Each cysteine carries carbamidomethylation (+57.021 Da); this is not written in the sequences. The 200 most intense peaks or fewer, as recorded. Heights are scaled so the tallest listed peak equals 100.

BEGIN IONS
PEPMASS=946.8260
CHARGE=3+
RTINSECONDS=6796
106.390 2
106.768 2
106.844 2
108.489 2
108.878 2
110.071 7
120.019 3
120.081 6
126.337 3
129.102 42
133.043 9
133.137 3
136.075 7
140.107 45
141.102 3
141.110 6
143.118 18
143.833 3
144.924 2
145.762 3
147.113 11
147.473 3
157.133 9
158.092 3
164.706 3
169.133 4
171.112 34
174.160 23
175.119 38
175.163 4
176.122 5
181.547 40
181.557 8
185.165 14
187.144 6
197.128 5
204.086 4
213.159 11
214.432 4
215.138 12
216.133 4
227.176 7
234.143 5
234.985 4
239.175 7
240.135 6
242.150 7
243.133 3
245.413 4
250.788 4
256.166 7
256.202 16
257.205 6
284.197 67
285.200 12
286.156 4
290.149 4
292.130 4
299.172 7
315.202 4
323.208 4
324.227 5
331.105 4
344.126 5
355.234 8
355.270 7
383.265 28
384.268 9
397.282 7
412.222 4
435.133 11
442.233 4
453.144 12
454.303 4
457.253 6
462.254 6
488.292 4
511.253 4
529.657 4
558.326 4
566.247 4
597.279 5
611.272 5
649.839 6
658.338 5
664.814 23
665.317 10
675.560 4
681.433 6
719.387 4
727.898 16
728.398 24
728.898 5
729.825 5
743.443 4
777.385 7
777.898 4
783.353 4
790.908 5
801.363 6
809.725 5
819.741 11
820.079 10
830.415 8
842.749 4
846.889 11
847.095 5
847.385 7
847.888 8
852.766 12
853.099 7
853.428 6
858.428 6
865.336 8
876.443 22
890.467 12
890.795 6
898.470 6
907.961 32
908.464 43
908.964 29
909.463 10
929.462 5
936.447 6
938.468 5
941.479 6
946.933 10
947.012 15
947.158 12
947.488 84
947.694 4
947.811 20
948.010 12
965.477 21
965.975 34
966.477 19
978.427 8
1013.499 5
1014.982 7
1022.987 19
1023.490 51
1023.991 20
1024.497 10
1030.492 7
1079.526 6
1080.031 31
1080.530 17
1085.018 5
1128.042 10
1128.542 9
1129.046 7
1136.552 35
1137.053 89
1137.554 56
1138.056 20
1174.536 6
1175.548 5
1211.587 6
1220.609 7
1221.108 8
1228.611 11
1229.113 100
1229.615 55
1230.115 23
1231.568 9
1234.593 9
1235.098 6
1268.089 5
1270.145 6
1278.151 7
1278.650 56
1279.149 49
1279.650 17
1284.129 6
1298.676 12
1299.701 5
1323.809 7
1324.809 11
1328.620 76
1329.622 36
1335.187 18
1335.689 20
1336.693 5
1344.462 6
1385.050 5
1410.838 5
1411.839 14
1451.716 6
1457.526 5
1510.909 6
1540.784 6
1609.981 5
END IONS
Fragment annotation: 175.12: y1 +R, 290.15: y2 +D, 743.44: y7, 1298.68: y12, 649.84: y12++, 727.90: y13++ +R, 907.96: y17++, 965.48: y18++ +D, 1022.99: y19++ +D, 1079.53: y20++ +I, 1136.55: y21++ +N, 1228.61: y22++ +K(prop), 1278.15: y23++ +V, 171.11: b2 +AV, 284.20: b3 +I, 383.27: b4 +V, 681.43: b6 +K(prop)N, 1540.78: b14, 158.09: y1-NH3, 719.39: y13-NH3++, 1128.04: y21-NH3++, 143.12: a2, 256.20: a3, 355.27: a4, 242.15: int(AGI), 355.23: int(ALVA), 397.28: int(IVK(prop)), 110.07: imm H, 136.08: imm Y, 176.12: y1 iso1, 257.21: a3 iso1, 285.20: b3 iso1, 384.27: b4 iso1, 728.40: y13++ iso1, 728.90: y13++ iso2, 908.46: y17++ iso1, 908.96: y17++ iso2, 909.46: y17++ iso3, 965.98: y18++ iso1, 966.48: y18++ iso2, 1128.54: y21-NH3++ iso1, 1129.05: y21-NH3++ iso2, 1137.05: y21++ iso1, 1137.55: y21++ iso2, 1138.06: y21++ iso3
Best candidate: AVIVK(prop)NIDDGTSDRPYSHALVAGIDR
Probability: 40%

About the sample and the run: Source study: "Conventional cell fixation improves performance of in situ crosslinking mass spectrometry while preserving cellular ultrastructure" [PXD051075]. Organisms in this study: Escherichia coli and Homo sapiens. Sample details: strain: A549; material: cells; treatment: 4% formaldehyde fixation; dose: 1 mM labeling reagent; time: 30 min labeling; medium: Ham's F-12K with 10% FBS. Digestion of the proteins employed trypsin. Acquisition details: instrument Orbitrap Eclipse, fragmentation HCD.